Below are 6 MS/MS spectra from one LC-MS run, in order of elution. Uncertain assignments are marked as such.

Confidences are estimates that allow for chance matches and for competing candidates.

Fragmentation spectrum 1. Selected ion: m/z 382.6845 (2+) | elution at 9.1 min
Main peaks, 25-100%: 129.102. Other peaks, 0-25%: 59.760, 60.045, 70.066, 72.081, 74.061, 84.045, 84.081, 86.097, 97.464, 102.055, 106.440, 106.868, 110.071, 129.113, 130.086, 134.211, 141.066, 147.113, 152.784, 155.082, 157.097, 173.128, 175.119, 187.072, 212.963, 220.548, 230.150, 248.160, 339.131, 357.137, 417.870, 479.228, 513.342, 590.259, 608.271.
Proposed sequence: GVEGC[+71.0371]TK (75%)
Fragment matches:
ion	m/z
imm(V)	72.081
imm(T)	74.061
imm(E-H2O)	84.045
imm(K-NH3)	84.081
imm(E)	102.055
a2	129.102
y1-NH3	130.086
y1	147.113
b2	157.097
internal EG	187.072
y2-H2O	230.150
y2	248.160
y4	479.228
y5-H2O	590.259
y5	608.271

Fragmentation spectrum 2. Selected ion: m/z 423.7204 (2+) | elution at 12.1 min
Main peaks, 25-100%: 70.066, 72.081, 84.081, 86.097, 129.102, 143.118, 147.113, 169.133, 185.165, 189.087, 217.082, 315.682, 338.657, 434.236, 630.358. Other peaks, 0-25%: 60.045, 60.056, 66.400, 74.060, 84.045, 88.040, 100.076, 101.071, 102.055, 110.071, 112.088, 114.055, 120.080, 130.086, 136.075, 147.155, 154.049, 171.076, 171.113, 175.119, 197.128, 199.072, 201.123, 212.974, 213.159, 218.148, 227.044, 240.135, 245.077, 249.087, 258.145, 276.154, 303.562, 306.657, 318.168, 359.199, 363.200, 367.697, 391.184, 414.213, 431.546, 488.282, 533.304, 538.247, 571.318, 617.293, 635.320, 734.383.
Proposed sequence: SEPVASTR (90%)
Mass error: +2.3 ppm
Fragment matches:
ion	m/z
a1	60.045
imm(P)	70.066
imm(V)	72.081
imm(T)	74.060
imm(E-H2O)	84.045
imm(E)	102.055
imm(R-NH3)	112.088
y1	175.119
a2	189.087
b2-H2O	199.072
b2	217.082
internal VAS-H2O	240.135
internal VAS	258.145
y6++	315.682
y3	363.200
y4	434.236
y5	533.304
y6	630.358

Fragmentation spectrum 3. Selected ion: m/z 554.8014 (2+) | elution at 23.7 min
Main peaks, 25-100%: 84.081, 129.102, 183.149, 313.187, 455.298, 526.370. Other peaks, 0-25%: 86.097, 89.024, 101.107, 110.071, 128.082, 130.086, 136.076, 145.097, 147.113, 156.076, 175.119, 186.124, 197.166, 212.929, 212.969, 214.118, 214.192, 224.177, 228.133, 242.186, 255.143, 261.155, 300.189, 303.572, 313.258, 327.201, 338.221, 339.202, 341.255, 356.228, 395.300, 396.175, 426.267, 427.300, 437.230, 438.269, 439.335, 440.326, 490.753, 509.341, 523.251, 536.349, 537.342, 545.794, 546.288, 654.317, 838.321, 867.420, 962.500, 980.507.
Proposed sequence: none found

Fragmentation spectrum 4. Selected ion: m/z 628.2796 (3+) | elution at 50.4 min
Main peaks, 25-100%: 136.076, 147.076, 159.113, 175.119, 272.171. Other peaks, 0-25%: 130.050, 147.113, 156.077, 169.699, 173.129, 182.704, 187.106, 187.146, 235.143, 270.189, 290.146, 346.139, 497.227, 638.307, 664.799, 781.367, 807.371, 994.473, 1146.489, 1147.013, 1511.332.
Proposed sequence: no confident match

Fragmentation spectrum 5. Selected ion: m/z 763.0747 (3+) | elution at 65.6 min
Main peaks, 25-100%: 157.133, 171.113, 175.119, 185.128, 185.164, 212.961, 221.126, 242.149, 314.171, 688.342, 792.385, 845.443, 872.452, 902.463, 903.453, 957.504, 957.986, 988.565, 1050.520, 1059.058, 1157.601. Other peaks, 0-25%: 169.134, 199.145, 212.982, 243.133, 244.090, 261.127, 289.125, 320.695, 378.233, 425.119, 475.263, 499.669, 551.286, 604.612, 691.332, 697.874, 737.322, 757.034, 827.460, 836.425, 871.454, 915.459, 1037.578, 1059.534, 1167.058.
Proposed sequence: none found

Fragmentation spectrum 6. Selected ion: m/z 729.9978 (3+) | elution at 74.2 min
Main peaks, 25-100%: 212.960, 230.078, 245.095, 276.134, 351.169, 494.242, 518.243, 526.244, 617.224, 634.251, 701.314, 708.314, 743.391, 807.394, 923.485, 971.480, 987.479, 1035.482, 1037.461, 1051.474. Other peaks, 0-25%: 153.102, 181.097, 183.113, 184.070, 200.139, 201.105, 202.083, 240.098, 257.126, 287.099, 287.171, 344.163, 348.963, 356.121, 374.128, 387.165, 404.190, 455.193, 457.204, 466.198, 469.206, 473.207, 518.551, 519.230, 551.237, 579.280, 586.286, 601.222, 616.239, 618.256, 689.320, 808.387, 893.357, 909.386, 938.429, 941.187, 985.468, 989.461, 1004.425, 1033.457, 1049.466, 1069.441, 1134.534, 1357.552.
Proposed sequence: not identified

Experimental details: Taxon: Bos taurus. Recorded for this sample: strain: German Holstein; material: kidney cortex and medulla; medium: total mixed ration, 15% crude protein. The digestion used trypsin. Instrument of acquisition: Q Exactive HF.